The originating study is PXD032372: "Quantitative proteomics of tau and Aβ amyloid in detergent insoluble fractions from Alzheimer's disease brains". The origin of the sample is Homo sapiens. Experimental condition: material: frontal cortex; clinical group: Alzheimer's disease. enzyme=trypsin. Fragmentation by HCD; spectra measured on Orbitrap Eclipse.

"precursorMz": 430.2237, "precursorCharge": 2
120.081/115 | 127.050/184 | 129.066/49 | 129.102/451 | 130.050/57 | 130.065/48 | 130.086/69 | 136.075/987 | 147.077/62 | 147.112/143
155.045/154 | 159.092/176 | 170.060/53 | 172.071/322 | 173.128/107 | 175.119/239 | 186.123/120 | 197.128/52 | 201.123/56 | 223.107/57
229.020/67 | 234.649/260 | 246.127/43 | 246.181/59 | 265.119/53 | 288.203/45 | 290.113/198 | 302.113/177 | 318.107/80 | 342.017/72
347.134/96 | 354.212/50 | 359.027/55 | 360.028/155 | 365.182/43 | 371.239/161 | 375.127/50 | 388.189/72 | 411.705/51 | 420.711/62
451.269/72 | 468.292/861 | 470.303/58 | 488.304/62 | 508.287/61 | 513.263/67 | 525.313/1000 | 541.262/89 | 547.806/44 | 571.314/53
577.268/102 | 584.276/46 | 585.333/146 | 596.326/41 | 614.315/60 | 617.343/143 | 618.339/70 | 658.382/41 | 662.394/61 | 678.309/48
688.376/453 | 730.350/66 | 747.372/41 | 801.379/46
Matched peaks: y1 +R 175.12; y3 +PV 371.24; y4 +P 468.29; y4^2+ 234.65; y5 +G 525.31; y6 +Y 688.38; b2 +GN 172.07; y3-17 354.21; y4-17 451.27; y5-17 508.29; b2-17 155.05; b3-17 318.11; b4-17 375.13; int PV 197.13; immonium Y 136.08
Putative IDs:
1. GNYGPPVR | very high, 99%
Chemical formula: C38H58N12O11
Cleavages seen: 5 of 7
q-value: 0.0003
Source protein: Rabphilin-3A (RPH3A, Q9Y2J0)
Position in protein: 227-234
Organism: Homo sapiens
Precursor neutral mass: 858.433 Da
Residues whose order the peaks leave open: G1-N2, P6-V7